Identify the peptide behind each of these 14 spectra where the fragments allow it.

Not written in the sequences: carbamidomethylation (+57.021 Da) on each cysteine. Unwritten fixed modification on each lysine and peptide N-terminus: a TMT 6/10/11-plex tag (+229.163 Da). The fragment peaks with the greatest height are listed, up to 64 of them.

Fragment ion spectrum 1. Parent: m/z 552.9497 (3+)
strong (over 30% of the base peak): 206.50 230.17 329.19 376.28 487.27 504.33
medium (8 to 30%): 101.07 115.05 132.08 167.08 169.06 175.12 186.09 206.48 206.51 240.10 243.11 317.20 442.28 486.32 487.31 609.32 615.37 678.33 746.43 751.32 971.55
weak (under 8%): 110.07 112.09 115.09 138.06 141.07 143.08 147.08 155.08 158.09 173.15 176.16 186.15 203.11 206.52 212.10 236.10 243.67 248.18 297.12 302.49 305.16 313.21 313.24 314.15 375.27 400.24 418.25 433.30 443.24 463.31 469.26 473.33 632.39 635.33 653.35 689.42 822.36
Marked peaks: {"376.28": "y1+ +K", "504.33": "y2+ +Q", "632.39": "y3+ +Q", "689.42": "y4+ +G", "746.43": "y5+ +G", "317.20": "b1+ +S", "418.25": "b2+ +T", "486.32": "y2-H2O+", "487.31": "y2-NH3+", "615.37": "y3-NH3+", "400.24": "b2-H2O+", "487.27": "b3-H3PO4+", "751.32": "b5-H2O+", "822.36": "b6-H2O+", "186.09": "internal AGG", "243.11": "internal GGQ", "314.15": "internal GQQ", "101.07": "imm(Q)", "230.17": "cleaved tag"}
Call: STS[+79.9663]PSAAGGQQK, 0.95

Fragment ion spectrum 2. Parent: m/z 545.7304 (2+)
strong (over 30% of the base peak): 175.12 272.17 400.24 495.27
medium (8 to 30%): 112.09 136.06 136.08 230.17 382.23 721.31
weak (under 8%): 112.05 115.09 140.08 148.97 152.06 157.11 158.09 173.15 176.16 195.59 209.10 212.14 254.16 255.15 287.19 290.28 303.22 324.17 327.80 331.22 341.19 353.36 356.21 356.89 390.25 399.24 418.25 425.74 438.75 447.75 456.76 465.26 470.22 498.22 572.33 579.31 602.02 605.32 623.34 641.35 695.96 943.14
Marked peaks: {"175.12": "y1+ +R", "272.17": "y2+ +P", "157.11": "y1-H2O+", "158.09": "y1-NH3+", "254.16": "y2-H2O+", "255.15": "y2-NH3+", "341.19": "y3-H3PO4+", "721.31": "b5-H3PO4+", "112.09": "imm(R-NH3)", "230.17": "cleaved tag"}
Call: SAS[+79.9663]PS[+79.9663]PR, 0.60 or S[+79.9663]ASPS[+79.9663]PR, 0.35

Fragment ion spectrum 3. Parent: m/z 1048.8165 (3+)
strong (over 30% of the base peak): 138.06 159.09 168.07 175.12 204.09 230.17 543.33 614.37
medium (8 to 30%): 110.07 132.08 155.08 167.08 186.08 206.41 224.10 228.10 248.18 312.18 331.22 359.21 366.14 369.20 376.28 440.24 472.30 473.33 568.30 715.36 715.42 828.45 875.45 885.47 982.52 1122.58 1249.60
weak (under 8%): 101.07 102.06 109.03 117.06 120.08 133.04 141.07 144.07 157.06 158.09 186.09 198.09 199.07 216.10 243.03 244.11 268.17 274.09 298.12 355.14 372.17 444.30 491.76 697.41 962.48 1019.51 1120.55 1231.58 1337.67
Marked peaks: no assignments
Call: no confident match

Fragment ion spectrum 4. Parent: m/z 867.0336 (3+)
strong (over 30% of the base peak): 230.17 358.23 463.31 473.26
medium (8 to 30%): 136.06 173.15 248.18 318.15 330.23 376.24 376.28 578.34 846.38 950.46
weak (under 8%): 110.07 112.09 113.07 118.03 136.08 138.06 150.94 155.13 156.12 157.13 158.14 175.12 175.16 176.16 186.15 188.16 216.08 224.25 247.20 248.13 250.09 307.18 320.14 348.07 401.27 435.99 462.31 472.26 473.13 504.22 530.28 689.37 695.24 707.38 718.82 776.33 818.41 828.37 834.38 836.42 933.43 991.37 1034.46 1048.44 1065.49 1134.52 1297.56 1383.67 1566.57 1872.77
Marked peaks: no assignments
Call: none found

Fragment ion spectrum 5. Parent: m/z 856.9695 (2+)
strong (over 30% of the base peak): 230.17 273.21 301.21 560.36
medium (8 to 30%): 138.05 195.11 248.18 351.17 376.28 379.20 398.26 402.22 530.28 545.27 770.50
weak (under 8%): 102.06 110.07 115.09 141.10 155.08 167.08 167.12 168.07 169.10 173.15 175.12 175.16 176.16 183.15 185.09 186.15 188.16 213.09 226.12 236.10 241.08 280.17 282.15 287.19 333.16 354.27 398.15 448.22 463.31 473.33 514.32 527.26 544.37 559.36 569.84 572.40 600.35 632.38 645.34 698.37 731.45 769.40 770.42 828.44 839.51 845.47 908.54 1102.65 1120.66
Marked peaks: {"376.28": "y1+ +K", "463.31": "y2+ +S", "560.36": "y3+ +P", "770.50": "y5+ +PL", "301.21": "b1+ +A", "398.26": "b2+ +P", "839.51": "y6-H3PO4+", "1120.66": "y9-H3PO4+", "845.47": "b7-H3PO4+", "273.21": "a1+", "282.15": "internal PPS", "379.20": "internal PPPS", "230.17": "cleaved tag"}
Call: APPPPSS[+79.9663]PLPSK, 0.95 or APPPPS[+79.9663]SPLPSK, 0.05

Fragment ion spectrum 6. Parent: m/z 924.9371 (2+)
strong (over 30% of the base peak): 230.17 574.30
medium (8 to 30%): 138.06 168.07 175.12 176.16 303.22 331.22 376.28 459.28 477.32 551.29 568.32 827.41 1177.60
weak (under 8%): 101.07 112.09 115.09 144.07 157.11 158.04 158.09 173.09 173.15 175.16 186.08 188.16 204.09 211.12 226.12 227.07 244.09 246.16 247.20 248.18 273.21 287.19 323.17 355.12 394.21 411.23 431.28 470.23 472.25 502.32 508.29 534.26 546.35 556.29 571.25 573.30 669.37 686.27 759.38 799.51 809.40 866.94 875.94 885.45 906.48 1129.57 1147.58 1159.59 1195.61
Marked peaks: {"175.12": "y1+ +R", "246.16": "y2+ +A", "568.32": "y5+ +PPQ", "669.37": "y6+ +T", "331.22": "b1+ +T", "459.28": "b2+ +Q", "574.30": "b3+ +D", "157.11": "y1-H2O+", "158.09": "y1-NH3+", "551.29": "y5-NH3+", "906.48": "y9-H3PO4+", "1177.60": "y12-H3PO4+", "556.29": "b3-H2O+", "827.41": "b6-H2O+", "303.22": "a1+", "431.28": "a2+", "875.94": "prec-H3PO4++", "226.12": "internal PQ", "244.09": "internal QD", "323.17": "internal PPQ", "394.21": "internal PPQA", "101.07": "imm(Q)", "112.09": "imm(R-NH3)", "230.17": "cleaved tag"}
Call: TQDPSSPGT[+79.9663]TPPQAR, 0.55 or TQDPSSPGTT[+79.9663]PPQAR, 0.25 or TQDPSS[+79.9663]PGTTPPQAR, 0.15

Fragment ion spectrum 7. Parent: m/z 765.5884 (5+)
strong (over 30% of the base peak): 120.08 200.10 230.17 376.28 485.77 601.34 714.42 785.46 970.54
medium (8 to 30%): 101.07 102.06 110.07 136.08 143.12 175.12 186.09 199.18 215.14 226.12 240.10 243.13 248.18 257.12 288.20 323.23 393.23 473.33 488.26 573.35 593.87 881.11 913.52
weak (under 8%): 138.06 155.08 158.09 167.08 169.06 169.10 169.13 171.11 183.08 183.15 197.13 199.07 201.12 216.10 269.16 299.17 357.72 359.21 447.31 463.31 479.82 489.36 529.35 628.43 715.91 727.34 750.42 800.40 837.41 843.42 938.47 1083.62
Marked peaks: no assignments
Call: none found

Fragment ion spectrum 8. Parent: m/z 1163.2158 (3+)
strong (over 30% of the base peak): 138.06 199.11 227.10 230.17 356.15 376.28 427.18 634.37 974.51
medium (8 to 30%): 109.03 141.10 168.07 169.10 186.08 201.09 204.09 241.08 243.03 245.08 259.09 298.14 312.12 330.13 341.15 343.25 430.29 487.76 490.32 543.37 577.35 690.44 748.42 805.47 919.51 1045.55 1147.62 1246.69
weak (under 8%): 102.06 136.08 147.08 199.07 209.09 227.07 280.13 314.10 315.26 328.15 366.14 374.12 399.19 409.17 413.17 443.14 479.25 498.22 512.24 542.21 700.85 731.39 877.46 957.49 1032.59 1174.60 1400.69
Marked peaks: {"376.28": "y1+ +K", "490.32": "y2+ +N", "577.35": "y3+ +S", "634.37": "y4+ +G", "748.42": "y5+ +N", "877.46": "y6+ +E", "974.51": "y7+ +P", "487.76": "y7++", "1045.55": "y8+ +A", "1174.60": "y9+ +E", "1400.69": "y11+ +PE", "700.85": "y11++", "343.25": "b1+ +I", "430.29": "b2+ +S", "543.37": "b3+ +I", "690.44": "b4+ +F", "805.47": "b5+ +D", "919.51": "b6+ +N", "1032.59": "b7+ +L", "1147.62": "b8+ +D", "1246.69": "b9+ +V", "731.39": "y5-NH3+", "957.49": "y7-NH3+", "479.25": "y7-NH3++", "315.26": "a1+", "280.13": "internal EAP-H2O", "298.14": "internal EAP", "312.12": "internal EEA-H2O", "330.13": "internal EEA", "341.15": "internal PEN", "356.15": "internal PEE", "366.14": "internal VVS[+79.9663]", "374.12": "internal EDE", "427.18": "internal EEAP", "102.06": "imm(E)", "230.17": "cleaved tag"}
Call: ISIFDNLDVVS[+79.9663]EDEEAPEEAPENGSNK picked at isotope +2, 0.99

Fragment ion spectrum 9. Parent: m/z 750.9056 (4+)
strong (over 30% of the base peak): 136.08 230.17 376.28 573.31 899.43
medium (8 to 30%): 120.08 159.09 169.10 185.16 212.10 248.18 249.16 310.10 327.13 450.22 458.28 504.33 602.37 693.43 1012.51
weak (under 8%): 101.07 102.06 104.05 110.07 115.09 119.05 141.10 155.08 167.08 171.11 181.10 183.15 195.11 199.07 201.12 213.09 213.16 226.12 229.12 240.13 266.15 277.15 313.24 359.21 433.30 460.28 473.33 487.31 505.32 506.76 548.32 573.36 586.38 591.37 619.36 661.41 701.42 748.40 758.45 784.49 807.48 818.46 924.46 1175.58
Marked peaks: {"376.28": "y1+ +K", "505.32": "y2+ +E", "602.37": "y3+ +P", "359.21": "b1+ +E", "458.28": "b2+ +V", "573.31": "b3+ +D", "899.43": "b6+ +PND", "1012.51": "b7+ +L", "1175.58": "b8+ +Y", "487.31": "y2-H2O+", "818.46": "y5-H3PO4+", "693.43": "y8-H3PO4++", "807.48": "y10-H3PO4++", "185.16": "internal IV-CO", "201.12": "internal DL-CO", "212.10": "internal PN", "213.09": "internal DP", "213.16": "internal IV", "229.12": "internal DL", "249.16": "internal LY-CO", "277.15": "internal LY", "327.13": "internal DPN", "102.06": "imm(E)", "120.08": "imm(F)", "136.08": "imm(Y)", "230.17": "cleaved tag"}
Call: EVDPNDLYIVEPLKFS[+79.9663]PEK picked at isotope +1, 0.99

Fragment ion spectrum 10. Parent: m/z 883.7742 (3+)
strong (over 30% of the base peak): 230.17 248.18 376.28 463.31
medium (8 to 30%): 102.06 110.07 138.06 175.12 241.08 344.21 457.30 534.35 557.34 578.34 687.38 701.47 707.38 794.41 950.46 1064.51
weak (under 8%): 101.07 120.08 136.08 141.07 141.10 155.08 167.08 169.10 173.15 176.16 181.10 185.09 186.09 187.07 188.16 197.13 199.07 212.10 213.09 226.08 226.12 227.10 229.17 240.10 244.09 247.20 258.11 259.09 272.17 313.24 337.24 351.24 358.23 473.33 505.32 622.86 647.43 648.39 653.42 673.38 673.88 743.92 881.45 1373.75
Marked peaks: {"376.28": "y1+ +K", "463.31": "y2+ +S", "578.34": "y3+ +D", "707.38": "y4+ +E", "794.41": "y5+ +S", "881.45": "y6+ +S", "344.21": "b1+ +N", "701.47": "b2+ +K", "351.24": "b2++", "557.34": "b6++", "622.86": "b7++ +M", "1373.75": "b8+ +E", "687.38": "b8++", "743.92": "b9++ +L", "950.46": "y7-H3PO4+", "1064.51": "y8-H3PO4+", "102.06": "imm(E)", "230.17": "cleaved tag"}
Call: NKPLSDMELNS[+79.9663]SSEDSK picked at isotope +1, 0.80 or NKPLSDMELNSS[+79.9663]SEDSK picked at isotope +1, 0.15

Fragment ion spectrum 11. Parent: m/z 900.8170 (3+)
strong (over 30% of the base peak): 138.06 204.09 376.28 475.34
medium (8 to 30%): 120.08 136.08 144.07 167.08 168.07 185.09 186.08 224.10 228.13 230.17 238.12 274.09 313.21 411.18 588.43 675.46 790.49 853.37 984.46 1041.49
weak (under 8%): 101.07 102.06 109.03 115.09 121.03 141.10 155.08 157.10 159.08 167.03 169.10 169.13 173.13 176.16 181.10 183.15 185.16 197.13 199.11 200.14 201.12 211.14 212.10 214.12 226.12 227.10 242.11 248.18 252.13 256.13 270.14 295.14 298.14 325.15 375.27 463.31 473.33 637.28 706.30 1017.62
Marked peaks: {"376.28": "y1+ +K", "475.34": "y2+ +V", "588.43": "y3+ +L", "675.46": "y4+ +S", "790.49": "y5+ +D", "1017.62": "y7+ +NL", "411.18": "b1+ +T[+79.9663]", "637.28": "b3+ +PE", "984.46": "b6+ +SFL", "1041.49": "b7+ +G", "706.30": "b4-H2O+", "853.37": "b5-H2O+", "224.10": "internal GPS-H2O", "238.12": "internal PSA-H2O", "242.11": "internal GPS", "256.13": "internal PSA", "102.06": "imm(E)", "120.08": "imm(F)", "230.17": "cleaved tag"}
Call: T[+79.9663]PESFLGPSASSLVNLDSLVK picked at isotope +1, 0.99

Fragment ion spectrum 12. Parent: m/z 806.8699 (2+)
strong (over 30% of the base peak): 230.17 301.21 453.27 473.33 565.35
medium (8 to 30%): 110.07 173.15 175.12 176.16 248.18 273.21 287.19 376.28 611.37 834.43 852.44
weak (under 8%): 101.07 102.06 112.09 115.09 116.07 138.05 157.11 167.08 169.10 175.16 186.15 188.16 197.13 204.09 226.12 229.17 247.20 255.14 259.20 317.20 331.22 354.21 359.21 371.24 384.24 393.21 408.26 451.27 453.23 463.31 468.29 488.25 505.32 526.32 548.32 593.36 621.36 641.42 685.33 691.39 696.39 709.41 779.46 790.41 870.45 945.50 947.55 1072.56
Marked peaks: {"175.12": "y1+ +R", "371.24": "y3+ +PV", "468.29": "y4+ +P", "565.35": "y5+ +P", "301.21": "b1+ +A", "526.32": "b3+ +PQ", "157.11": "y1-H2O+", "354.21": "y3-NH3+", "451.27": "y4-NH3+", "548.32": "y5-NH3+", "696.39": "b5-H3PO4+", "273.21": "a1+", "101.07": "imm(Q)", "112.09": "imm(R-NH3)", "230.17": "cleaved tag"}
Call: APQTS[+79.9663]SS[+79.9663]PPPVR, 0.45 or APQT[+79.9663]SSS[+79.9663]PPPVR, 0.30 or APQTSS[+79.9663]S[+79.9663]PPPVR, 0.10 or APQTS[+79.9663]S[+79.9663]SPPPVR, 0.05

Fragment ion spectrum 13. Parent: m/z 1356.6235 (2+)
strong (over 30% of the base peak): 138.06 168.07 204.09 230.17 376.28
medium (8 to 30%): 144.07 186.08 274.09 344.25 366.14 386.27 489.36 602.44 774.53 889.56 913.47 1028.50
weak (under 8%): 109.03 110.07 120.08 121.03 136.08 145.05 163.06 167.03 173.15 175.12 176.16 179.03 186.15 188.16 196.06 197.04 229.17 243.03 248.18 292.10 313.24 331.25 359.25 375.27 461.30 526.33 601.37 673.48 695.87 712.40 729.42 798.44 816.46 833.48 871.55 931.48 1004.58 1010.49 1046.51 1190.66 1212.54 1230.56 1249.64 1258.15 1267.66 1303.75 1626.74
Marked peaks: no assignments
Call: no confident match

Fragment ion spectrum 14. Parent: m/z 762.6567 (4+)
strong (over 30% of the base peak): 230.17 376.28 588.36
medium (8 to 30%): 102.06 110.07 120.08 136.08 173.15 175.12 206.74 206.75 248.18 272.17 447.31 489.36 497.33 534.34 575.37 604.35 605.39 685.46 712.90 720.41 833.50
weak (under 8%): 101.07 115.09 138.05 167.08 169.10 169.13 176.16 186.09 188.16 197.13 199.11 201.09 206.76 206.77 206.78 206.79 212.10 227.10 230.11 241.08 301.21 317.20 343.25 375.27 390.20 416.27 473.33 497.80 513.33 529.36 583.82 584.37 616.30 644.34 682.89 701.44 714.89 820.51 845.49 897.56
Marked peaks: no assignments
Call: not identified

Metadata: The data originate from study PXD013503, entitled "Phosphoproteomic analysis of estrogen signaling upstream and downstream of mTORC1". Species of origin: Homo sapiens. The mass spectrometer was Q Exactive.